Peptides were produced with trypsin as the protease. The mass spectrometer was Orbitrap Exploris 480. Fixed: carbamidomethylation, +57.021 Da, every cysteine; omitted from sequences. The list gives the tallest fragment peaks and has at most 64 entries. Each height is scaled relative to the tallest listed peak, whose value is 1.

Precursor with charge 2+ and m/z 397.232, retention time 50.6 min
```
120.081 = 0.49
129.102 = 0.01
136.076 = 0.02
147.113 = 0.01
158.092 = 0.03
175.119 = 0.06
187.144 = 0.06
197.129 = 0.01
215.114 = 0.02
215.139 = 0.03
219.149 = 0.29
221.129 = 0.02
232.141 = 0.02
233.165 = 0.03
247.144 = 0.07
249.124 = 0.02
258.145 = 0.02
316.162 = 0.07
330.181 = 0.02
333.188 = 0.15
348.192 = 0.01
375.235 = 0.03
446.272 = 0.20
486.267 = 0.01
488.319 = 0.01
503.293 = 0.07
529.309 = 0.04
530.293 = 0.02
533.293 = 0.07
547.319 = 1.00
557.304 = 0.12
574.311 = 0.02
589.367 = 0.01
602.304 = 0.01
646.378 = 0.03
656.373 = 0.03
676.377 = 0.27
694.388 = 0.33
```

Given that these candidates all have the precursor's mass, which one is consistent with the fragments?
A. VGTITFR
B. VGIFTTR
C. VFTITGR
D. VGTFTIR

Option C.

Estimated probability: 99%
Fragment ions: 175.119 = y1 +R, 232.141 = y2 +G, 333.188 = y3 +T, 446.272 = y4 +I, 547.319 = y5 +T, 694.388 = y6 +F, 247.144 = b2 +VF, 348.192 = b3 +T, 158.092 = y1-17, 215.114 = y2-17, 316.162 = y3-17, 529.309 = y5-18, 530.293 = y5-17, 676.377 = y6-18, 330.181 = b3-18, 219.149 = a2, 187.144 = TI-28 internal, 197.129 = TI-18 internal, 215.139 = TI internal, 221.129 = FT-28 internal, 249.124 = FT internal, 120.081 = imm(F)